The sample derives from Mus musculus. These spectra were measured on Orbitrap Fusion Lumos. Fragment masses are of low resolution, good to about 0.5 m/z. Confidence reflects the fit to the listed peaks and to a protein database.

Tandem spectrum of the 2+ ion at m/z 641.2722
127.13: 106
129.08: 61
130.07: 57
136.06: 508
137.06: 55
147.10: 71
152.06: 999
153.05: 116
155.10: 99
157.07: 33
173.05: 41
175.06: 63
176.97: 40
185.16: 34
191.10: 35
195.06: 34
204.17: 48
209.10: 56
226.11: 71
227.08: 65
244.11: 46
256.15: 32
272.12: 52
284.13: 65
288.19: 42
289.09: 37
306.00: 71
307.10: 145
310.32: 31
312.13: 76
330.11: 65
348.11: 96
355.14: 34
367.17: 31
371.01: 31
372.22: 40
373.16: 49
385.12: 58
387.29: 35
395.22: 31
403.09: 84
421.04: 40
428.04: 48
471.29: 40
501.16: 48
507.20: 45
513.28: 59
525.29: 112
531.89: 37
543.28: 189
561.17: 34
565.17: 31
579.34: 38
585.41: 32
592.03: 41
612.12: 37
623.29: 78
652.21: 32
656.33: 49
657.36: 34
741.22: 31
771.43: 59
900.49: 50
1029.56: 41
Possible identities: no reliable match
Measured neutral mass: 1280.530 Da